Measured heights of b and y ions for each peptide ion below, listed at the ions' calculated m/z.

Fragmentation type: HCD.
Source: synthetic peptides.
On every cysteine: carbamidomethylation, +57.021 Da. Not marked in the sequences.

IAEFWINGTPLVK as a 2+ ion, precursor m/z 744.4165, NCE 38
147.113 | 0.140 = y1 / 185.128 | 0.710 = b2 / 246.181 | 0.220 = y2 / 314.171 | 0.390 = b3 / 359.265 | 0.040 = y3 / 456.318 | 1.000 = y4 / 461.239 | 0.050 = b4 / 557.366 | 0.050 = y5 / 614.387 | 0.130 = y6 / 647.319 | 0.050 = b5 /
728.430 | 0.290 = y7 / 760.403 | 0.010 = b6 / 841.514 | 0.230 = y8 / 1027.594 | 0.120 = y9 / 1174.662 | 0.040 = y10 / 1374.742 | 0.010 = y12

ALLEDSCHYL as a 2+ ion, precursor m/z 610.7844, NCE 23
132.102 | 0.050 = y1 / 185.128 | 0.690 = b2 / 295.165 | 0.040 = y2 / 298.213 | 0.220 = b3 / 427.255 | 0.090 = b4 / 432.224 | 0.070 = y3 / 518.724 | 0.770 = y8++ / 542.282 | 0.040 = b5 / 575.266 | 0.100 = y9++ / 592.255 | 0.070 = y4 /
629.314 | 0.030 = b6 / 679.287 | 0.180 = y5 / 794.314 | 0.630 = y6 / 923.356 | 0.890 = y7 / 1036.440 | 1.000 = y8 / 1089.467 | 0.040 = b9

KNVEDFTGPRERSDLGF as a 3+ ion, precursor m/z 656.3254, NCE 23
166.086 | 0.040 = y1 / 223.108 | 0.020 = y2 / 243.145 | 0.040 = b2 / 336.192 | 0.020 = y3 / 342.214 | 0.040 = b3 / 471.256 | 0.010 = b4 / 567.289 | 0.020 = y10++ / 586.283 | 0.100 = b5 / 637.312 | 0.030 = b11++ / 691.347 | 0.280 = y12++ /
748.860 | 0.080 = y13++ / 813.381 | 0.180 = y14++ / 816.392 | 0.060 = b14++ / 862.916 | 0.330 = y15++ / 919.937 | 1.000 = y16++

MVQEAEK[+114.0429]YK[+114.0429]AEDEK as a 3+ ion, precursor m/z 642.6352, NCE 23
147.113 | 0.020 = y1 / 231.116 | 0.350 = b2 / 276.155 | 0.150 = y2 / 359.175 | 0.120 = b3 / 391.182 | 0.040 = y3 / 417.204 | 0.030 = y6++ / 488.217 | 0.050 = b4 / 498.735 | 0.050 = y7++ / 520.225 | 0.040 = y4 / 559.254 | 0.030 = b5 /
591.262 | 0.140 = y5 / 619.804 | 0.090 = y8++ / 668.322 | 0.060 = b9++ / 684.326 | 0.090 = y9++ / 688.297 | 0.030 = b6 / 703.840 | 0.010 = b10++ / 719.844 | 0.210 = y10++ / 784.365 | 0.360 = y11++ / 825.875 | 0.120 = b12++ / 833.400 | 0.070 = y6 /
848.395 | 1.000 = y12++ / 890.396 | 0.010 = b13++ / 897.929 | 0.270 = y13++ / 930.435 | 0.020 = b7 / 996.463 | 0.040 = y7 / 1093.498 | 0.020 = b8

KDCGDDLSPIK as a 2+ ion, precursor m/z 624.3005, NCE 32
147.113 | 0.802 = y1 / 244.129 | 0.185 = b2 / 260.197 | 0.160 = y2 / 357.250 | 1.000 = y3 / 404.160 | 0.062 = b3 / 444.282 | 0.296 = y4 / 446.179 | 0.099 = b8++ / 494.706 | 0.049 = b9++ / 502.740 | 0.062 = y9++ / 557.366 | 0.370 = y5 /
576.208 | 0.136 = b5 / 672.393 | 0.136 = y6 / 691.235 | 0.346 = b6 / 787.420 | 0.062 = y7 / 804.319 | 0.160 = b7 / 844.441 | 0.247 = y8 / 891.351 | 0.703 = b8 / 988.404 | 0.062 = b9 / 1004.472 | 0.420 = y9 / 1101.488 | 0.296 = b10 /
1119.499 | 0.827 = y10

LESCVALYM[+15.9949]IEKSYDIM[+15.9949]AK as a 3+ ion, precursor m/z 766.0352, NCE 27
147.113 | 0.040 = y1 / 218.150 | 0.080 = y2 / 243.134 | 0.770 = b2 / 330.166 | 0.110 = b3 / 365.185 | 0.110 = y3 / 478.269 | 0.170 = y4 / 486.247 | 0.040 = y8++ / 490.197 | 0.050 = b4 / 589.265 | 0.040 = b5 / 593.296 | 0.060 = y5 /
607.310 | 0.040 = y10++ / 660.302 | 0.030 = b6 / 680.828 | 0.090 = y11++ / 756.360 | 0.060 = y6 / 762.360 | 0.270 = y12++ / 773.386 | 0.020 = b7 / 818.902 | 0.290 = y13++ / 843.392 | 0.160 = y7 / 854.420 | 0.890 = y14++ / 903.954 | 0.440 = y15++ /
909.918 | 0.010 = b15++ / 971.487 | 0.090 = y8 / 983.970 | 0.200 = y16++ / 1027.486 | 1.000 = y17++ / 1083.485 | 0.060 = b9 / 1092.007 | 0.150 = y18++ / 1100.529 | 0.090 = y9 / 1213.613 | 0.060 = y10 / 1360.649 | 0.050 = y11 / 1523.712 | 0.050 = y12

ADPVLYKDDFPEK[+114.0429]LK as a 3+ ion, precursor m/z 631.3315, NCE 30
147.113 | 0.061 = y1 / 187.071 | 0.212 = b2 / 260.197 | 0.071 = y2 / 284.124 | 0.071 = b3 / 364.719 | 0.545 = y5++ / 383.193 | 0.040 = b4 / 438.253 | 0.050 = y6++ / 496.277 | 0.061 = b5 / 502.335 | 0.131 = y3 / 617.327 | 0.222 = y9++ /
631.377 | 0.242 = y4 / 659.340 | 0.020 = b6 / 698.859 | 0.384 = y10++ / 728.430 | 0.808 = y5 / 755.401 | 1.000 = y11++ / 804.935 | 0.434 = y12++ / 853.462 | 0.596 = y13++ / 875.499 | 0.192 = y6 / 910.975 | 0.020 = y14++ / 990.525 | 0.071 = y7 /
1017.489 | 0.061 = b9 / 1105.552 | 0.172 = y8 / 1164.557 | 0.020 = b10 / 1233.647 | 0.050 = y9 / 1396.711 | 0.030 = y10

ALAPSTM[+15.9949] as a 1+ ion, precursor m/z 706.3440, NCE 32
166.053 | 0.070 = y1 / 185.128 | 0.060 = b2 / 256.166 | 0.030 = b3 / 267.101 | 0.240 = y2 / 353.218 | 0.010 = b4 / 354.133 | 0.070 = y3 / 451.186 | 1.000 = y4 / 522.223 | 0.190 = y5

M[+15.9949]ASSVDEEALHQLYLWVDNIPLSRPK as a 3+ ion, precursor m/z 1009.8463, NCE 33
147.113 | 0.020 = y1 / 219.080 | 0.470 = b2 / 244.166 | 0.010 = y2 / 306.112 | 0.100 = b3 / 349.221 | 0.050 = y6++ / 393.144 | 0.030 = b4 / 400.267 | 0.120 = y3 / 487.299 | 0.100 = y4 / 492.212 | 0.010 = b5 / 600.383 | 0.040 = y5 /
607.239 | 0.020 = b6 / 657.785 | 0.060 = b12++ / 662.872 | 0.010 = y11++ / 697.436 | 1.000 = y6 / 714.327 | 0.050 = b13++ / 795.859 | 0.030 = b14++ / 810.520 | 0.090 = y7 / 852.401 | 0.010 = b15++ / 924.562 | 0.250 = y8 / 990.047 | 0.050 = y16++ /
1039.589 | 0.320 = y9 / 1138.658 | 0.270 = y10 / 1146.629 | 0.020 = y19++ / 1186.505 | 0.020 = b11 / 1268.663 | 0.040 = y21++ / 1314.563 | 0.020 = b12 / 1318.198 | 0.020 = y22++ / 1324.737 | 0.240 = y11 / 1361.714 | 0.040 = y23++ / 1405.230 | 0.040 = y24++ /
1427.647 | 0.030 = b13 / 1437.821 | 0.120 = y12 / 1440.748 | 0.020 = y25++ / 1590.710 | 0.030 = b14 / 1600.885 | 0.090 = y13 / 1703.795 | 0.020 = b15 / 1713.969 | 0.050 = y14 / 1842.027 | 0.030 = y15 / 1979.086 | 0.020 = y16